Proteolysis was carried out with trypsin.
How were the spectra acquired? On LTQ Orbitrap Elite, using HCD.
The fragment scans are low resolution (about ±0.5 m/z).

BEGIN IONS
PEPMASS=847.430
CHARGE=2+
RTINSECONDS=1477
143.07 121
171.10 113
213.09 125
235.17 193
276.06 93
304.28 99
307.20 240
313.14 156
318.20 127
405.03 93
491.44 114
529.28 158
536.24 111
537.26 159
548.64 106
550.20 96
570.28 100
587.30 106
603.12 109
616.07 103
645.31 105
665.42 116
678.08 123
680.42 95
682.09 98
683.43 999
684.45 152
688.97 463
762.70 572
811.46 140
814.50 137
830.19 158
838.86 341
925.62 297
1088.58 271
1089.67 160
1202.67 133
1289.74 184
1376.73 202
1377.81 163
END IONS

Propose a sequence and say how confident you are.
1. GLFSSNYNKPGPGVEK	firm, 99%

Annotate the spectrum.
{"y2": 276.06, "y5": 529.28, "y7": 683.43, "y8": 811.46, "y9": 925.62, "y10": 1088.58, "y11": 1202.67, "y12": 1289.74, "y12++": 645.31, "y13": 1376.73, "y13++": 688.97, "y14++": 762.70, "b2": 171.10, "b3": 318.20, "y7-H2O": 665.42, "a2": 143.07, "prec-H2O++": 838.86, "y7 isotope": 684.45, "y10 isotope": 1089.67, "y13 isotope": 1377.81}

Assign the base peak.
m/z 683.43 is due to y7, that is, the last 7 residues (PGPGVEK), charge 1+.

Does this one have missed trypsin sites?
Zero missed sites.

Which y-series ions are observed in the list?
y2, y5, y7, y8, y9, y10, y11, y12, y13 and y14.